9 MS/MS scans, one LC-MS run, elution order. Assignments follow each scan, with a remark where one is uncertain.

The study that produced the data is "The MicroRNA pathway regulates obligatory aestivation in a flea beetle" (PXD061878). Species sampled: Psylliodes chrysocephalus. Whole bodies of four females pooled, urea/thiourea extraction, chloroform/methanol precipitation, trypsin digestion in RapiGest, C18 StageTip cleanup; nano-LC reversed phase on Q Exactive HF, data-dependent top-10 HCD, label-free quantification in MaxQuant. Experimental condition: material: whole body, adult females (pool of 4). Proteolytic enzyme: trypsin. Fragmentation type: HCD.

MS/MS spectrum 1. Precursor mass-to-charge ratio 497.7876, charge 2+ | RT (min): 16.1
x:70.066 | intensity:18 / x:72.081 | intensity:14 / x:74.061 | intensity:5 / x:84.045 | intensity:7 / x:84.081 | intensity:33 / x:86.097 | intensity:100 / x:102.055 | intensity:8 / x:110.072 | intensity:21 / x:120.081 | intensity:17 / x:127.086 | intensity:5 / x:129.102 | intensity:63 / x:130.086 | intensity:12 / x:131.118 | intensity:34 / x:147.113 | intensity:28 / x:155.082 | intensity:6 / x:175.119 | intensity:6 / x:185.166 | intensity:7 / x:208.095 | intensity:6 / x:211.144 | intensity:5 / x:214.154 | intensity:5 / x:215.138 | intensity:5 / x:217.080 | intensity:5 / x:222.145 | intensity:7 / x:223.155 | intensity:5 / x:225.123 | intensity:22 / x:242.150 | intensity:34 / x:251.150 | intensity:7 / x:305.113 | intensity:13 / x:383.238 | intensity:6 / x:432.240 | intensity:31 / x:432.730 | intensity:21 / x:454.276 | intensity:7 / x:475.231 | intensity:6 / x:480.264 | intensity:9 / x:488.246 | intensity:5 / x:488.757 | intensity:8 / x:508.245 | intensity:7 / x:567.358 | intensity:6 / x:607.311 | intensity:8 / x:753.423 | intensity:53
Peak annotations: 72.081 (imm(V)), 84.045 (imm(E-H2O)), 84.081 (imm(K-NH3)), 86.097 (imm(L/I)), 102.055 (imm(E)), 110.072 (imm(H)), 129.102 (y(1)-H2O), 130.086 (y(1)-NH3), 147.113 (y(1)), 214.154 (a(2)), 225.123 (b(2)-NH3), 242.150 (b(2)), 383.238 (y(3)), 432.240 (y(8)-H2O++), 432.730 (y(8)-NH3++), 454.276 (y(4)), 567.358 (y(5)), 753.423 (y(7))
Ranked matches:
1. LQGEIAHVK (0.90)
Bonds covered: 5 of 8
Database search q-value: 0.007
Residues the ladder does not order: L1-Q2, G3-E4, H7-V8

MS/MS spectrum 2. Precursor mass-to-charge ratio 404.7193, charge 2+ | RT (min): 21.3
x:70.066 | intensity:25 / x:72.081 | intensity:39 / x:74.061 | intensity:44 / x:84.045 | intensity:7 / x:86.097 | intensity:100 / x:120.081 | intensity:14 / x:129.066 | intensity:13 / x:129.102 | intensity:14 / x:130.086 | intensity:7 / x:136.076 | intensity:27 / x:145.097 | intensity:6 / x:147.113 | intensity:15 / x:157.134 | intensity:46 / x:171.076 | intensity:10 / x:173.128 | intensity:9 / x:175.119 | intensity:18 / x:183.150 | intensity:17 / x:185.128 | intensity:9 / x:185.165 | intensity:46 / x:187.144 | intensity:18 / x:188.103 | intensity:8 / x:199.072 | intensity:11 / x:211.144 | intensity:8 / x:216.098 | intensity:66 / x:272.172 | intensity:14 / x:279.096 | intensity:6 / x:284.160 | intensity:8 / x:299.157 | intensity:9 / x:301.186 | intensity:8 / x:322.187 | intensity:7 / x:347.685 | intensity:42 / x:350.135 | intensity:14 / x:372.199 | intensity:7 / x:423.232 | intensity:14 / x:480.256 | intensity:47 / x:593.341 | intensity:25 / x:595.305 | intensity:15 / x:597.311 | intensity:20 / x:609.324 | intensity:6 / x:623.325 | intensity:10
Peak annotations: 74.061 (a(1)), 86.097 (imm(L/I)), 120.081 (imm(F)), 175.119 (y(1)), 188.103 (a(2)), 199.072 (b(2)-NH3), 216.098 (b(2)), 301.186 (a(3)), 322.187 (y(2)), 423.232 (y(3)), 480.256 (y(4)), 593.341 (y(5))
Ranked matches:
1. TNLGTFR (0.90)
Bonds covered: 5 of 6
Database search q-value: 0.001
Residues the ladder does not order: T1-N2

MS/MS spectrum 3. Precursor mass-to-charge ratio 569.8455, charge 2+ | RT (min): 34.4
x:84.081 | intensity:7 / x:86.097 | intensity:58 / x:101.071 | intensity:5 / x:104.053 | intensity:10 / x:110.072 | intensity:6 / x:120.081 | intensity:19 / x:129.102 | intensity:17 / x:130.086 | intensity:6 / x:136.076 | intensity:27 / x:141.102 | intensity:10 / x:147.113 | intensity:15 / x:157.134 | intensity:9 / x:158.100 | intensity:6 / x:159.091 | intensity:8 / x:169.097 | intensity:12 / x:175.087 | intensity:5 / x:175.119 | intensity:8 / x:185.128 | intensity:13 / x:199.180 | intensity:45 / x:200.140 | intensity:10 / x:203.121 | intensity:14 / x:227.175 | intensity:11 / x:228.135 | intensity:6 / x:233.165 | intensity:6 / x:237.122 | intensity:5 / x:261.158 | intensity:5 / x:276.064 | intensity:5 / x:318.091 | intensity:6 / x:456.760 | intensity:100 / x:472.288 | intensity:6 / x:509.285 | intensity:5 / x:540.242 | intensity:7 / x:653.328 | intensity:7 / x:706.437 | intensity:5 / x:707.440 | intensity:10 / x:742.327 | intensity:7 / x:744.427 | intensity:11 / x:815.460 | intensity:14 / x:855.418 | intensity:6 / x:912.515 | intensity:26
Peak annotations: 84.081 (imm(K-NH3)), 86.097 (imm(L/I)), 101.071 (imm(Q)), 129.102 (y(1)-H2O), 130.086 (y(1)-NH3), 141.102 (int(PA-CO)), 147.113 (y(1)), 169.097 (int(PA)), 199.180 (a(2)), 227.175 (b(2)), 456.760 (y(8)++), 540.242 (int(PAQNE)), 653.328 (int(PAQNEI)), 744.427 (y(6)), 815.460 (y(7)), 912.515 (y(8))
Ranked matches:
1. LIPAQNEILK (0.85)
2. none of these (0.15)
Bonds covered: 4 of 9
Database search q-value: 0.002
Residues the ladder does not order: Q5-L9

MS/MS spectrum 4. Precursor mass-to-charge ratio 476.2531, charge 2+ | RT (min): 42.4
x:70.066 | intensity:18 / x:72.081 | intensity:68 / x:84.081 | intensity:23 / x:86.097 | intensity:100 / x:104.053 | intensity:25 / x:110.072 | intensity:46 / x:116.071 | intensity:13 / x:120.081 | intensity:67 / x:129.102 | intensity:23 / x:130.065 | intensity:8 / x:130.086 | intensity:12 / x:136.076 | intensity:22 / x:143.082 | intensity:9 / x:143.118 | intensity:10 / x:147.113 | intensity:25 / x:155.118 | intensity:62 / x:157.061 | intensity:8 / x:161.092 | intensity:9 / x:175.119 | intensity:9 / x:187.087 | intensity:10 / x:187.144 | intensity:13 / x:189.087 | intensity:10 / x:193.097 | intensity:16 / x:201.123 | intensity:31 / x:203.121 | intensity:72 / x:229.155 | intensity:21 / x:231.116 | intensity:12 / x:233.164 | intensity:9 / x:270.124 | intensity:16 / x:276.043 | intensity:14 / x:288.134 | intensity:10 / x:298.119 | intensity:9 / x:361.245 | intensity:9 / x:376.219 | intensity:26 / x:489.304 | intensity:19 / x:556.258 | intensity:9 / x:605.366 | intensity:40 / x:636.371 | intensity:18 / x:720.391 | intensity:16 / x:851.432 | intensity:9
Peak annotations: 84.081 (imm(K-NH3)), 86.097 (imm(L/I)), 120.081 (imm(F)), 129.102 (y(1)-H2O), 130.086 (y(1)-NH3), 147.113 (y(1)), 201.123 (y(2)-NH3), 288.134 (a(2)), 298.119 (b(2)-H2O), 376.219 (y(4)), 489.304 (y(5)), 636.371 (y(6))
Ranked matches:
1. EWFLGTAK (0.85)
2. none of these (0.15)
Bonds covered: 4 of 7
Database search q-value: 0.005
Residues the ladder does not order: E1-W2, G5-A7

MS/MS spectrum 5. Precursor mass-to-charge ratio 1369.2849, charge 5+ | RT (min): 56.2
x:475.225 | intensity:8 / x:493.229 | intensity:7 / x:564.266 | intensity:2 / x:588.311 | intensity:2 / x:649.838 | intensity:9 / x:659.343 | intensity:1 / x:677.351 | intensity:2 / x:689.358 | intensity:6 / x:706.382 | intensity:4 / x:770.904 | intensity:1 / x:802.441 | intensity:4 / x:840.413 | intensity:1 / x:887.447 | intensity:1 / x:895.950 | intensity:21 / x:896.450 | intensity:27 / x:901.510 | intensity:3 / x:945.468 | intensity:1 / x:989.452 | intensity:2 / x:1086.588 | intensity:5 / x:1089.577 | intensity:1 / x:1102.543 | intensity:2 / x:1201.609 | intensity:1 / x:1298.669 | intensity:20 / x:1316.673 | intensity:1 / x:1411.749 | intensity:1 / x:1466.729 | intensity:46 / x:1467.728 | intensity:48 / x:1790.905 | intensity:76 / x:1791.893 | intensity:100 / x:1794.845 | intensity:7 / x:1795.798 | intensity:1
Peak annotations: none
Ranked matches: unidentified

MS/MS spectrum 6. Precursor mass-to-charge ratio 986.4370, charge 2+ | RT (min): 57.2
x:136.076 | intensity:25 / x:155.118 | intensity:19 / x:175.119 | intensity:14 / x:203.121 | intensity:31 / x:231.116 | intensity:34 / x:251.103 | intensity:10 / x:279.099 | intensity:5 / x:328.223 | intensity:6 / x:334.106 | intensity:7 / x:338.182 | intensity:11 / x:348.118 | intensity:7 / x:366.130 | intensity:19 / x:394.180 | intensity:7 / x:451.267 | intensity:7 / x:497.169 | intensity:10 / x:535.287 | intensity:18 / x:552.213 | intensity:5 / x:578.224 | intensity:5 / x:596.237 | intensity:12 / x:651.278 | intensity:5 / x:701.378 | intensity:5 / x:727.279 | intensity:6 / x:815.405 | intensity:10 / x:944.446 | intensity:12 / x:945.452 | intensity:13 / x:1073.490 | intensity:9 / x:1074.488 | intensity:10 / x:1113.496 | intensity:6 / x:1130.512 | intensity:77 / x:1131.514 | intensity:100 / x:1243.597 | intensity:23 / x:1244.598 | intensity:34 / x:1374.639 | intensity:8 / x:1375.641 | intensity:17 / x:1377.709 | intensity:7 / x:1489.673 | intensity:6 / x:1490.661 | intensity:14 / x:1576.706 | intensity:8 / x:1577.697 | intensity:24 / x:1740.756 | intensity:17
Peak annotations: none
Ranked matches: no reliable match

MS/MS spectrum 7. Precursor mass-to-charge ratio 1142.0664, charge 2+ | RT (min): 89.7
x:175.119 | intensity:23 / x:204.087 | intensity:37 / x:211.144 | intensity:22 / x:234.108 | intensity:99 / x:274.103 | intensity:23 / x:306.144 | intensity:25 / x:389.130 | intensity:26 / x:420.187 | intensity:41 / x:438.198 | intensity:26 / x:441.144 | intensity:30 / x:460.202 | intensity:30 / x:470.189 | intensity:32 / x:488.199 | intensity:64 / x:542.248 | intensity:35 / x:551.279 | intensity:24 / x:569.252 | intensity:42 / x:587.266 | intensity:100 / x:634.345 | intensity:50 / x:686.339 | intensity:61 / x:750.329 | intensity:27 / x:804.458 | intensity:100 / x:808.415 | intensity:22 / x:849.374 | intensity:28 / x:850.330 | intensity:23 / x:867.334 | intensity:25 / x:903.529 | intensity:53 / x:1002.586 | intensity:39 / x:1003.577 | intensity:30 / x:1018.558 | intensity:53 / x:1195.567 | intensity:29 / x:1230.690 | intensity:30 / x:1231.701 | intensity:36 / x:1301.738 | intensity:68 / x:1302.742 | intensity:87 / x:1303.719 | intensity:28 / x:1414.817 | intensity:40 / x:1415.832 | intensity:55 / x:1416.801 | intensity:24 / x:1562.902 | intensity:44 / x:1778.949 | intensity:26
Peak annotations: none
Ranked matches: unassigned

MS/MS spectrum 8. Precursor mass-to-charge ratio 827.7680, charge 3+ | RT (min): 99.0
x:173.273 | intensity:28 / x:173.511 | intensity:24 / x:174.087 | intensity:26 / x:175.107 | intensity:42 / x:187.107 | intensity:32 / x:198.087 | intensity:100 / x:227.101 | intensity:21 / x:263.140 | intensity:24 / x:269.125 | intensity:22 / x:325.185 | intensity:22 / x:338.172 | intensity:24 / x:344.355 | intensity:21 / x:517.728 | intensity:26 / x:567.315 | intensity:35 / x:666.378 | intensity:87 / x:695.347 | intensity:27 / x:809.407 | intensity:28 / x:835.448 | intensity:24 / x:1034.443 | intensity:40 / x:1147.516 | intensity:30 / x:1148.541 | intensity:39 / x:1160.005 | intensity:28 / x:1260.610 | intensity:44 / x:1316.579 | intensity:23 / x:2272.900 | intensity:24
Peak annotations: none
Ranked matches: no confident match

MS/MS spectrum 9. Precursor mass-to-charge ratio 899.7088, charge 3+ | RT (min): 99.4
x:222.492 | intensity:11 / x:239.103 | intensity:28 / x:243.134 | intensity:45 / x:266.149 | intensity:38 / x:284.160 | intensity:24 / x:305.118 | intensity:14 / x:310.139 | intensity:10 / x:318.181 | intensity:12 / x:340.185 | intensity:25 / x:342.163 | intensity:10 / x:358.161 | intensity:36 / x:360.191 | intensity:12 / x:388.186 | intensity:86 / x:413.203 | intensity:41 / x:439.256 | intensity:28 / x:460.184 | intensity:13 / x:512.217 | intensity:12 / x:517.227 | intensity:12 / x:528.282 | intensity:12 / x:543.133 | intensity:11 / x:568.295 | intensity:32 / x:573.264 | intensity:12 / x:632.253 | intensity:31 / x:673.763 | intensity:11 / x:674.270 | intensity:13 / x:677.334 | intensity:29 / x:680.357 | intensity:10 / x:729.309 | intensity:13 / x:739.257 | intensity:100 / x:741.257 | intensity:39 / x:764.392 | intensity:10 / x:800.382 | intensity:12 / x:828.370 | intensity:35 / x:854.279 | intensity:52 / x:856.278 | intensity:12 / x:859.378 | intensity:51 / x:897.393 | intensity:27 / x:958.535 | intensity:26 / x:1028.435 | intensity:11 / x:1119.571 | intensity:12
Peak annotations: none
Ranked matches: unidentified